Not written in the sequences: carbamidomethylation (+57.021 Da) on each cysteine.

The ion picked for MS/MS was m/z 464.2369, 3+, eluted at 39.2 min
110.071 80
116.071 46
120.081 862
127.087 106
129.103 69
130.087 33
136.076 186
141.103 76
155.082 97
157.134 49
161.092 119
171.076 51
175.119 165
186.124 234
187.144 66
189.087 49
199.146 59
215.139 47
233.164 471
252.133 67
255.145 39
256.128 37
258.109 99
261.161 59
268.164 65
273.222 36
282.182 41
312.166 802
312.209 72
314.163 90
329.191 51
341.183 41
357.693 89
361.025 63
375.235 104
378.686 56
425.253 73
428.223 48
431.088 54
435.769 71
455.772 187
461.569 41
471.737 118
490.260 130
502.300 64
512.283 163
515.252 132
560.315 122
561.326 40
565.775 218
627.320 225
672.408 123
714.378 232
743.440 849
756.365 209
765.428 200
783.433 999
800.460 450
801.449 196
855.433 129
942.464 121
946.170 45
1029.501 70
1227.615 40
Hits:
#1 FITSSVEHDSIR (0.99)
Chemical formula: C60H95N17O21 | Calculated mass: 1389.6888 Da | Mass error: +0.0 ppm | Share of listed intensity explained: 33% | Bond coverage: 9 of 11 | Taxon: Homo sapiens | Measured neutral mass: 1389.689 Da | Cleavage: one end was not made by the enzyme
Ion assignments:
110.071 80 immonium H
116.071 46 unknown
120.081 862 immonium F
127.087 106 unknown
129.103 69 unknown
130.087 33 unknown
136.076 186 unknown
141.103 76 unknown
155.082 97 unknown
157.134 49 unknown
161.092 119 unknown
171.076 51 unknown
175.119 165 y1
186.124 234 unknown
187.144 66 unknown
189.087 49 unknown
199.146 59 unknown
215.139 47 unknown
233.164 471 a2
252.133 67 unknown
255.145 39 unknown
256.128 37 unknown
258.109 99 unknown
261.161 59 b2
268.164 65 unknown
273.222 36 unknown
282.182 41 unknown
312.166 802 unknown
312.209 72 unknown
314.163 90 y5++
329.191 51 unknown
341.183 41 unknown
357.693 89 unknown
361.025 63 unknown
375.235 104 y3
378.686 56 y6++
425.253 73 unknown
428.223 48 y7++
431.088 54 unknown
435.769 71 unknown
455.772 187 unknown
461.569 41 unknown
471.737 118 y8++
490.260 130 y4
502.300 64 unknown
512.283 163 unknown
515.252 132 y9++
560.315 122 unknown
561.326 40 unknown
565.775 218 y10++
627.320 225 y5
672.408 123 unknown
714.378 232 unknown
743.440 849 unknown
756.365 209 y6
765.428 200 unknown
783.433 999 unknown
800.460 450 unknown
801.449 196 unknown
855.433 129 y7
942.464 121 y8
946.170 45 unknown
1029.501 70 y9
1227.615 40 unknown

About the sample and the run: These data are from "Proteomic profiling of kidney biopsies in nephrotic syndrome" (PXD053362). Origin (species): Homo sapiens. Kidney biopsies from children and adults with idiopathic nephrotic syndrome, classified as minimal change disease or focal segmental glomerulosclerosis across three age groups, were laser-microdissected into glomeruli and tubulointerstitium and analysed by label-free proteomics. The aim was to find proteomic patterns related to histological pattern and age. Experimental condition: material: laser-microdissected kidney biopsy tissue (FFPE); clinical group: idiopathic nephrotic syndrome. Peptides were generated by digestion with trypsin. The peptide ions were fragmented by HCD; the mass spectrometer was Orbitrap Exploris 480.